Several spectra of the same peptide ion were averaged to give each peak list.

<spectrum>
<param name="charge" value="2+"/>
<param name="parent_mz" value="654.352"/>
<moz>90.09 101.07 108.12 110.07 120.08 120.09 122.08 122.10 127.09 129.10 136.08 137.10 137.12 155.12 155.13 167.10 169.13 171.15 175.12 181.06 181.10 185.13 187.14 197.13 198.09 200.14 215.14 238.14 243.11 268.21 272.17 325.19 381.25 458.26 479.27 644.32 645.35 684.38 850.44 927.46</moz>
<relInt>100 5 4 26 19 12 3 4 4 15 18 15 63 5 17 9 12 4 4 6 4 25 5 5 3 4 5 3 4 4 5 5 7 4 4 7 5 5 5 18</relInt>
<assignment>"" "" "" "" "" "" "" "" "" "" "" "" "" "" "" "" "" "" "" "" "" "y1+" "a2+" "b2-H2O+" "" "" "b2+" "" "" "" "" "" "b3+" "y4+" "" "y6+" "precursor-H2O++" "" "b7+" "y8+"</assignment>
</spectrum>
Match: LTR(+10)PWGETTAR(+10)
Assignment confidence: 99%
Calculated mass: 1306.6897 Da | Share of listed intensity explained: 18% | Bond coverage: 5 of 10 | Order not fixed by the main ion series: L1-T2, P4-W5, G6-E7, T8-A10

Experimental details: Organism of origin: Escherichia coli. Fragmented using HCD.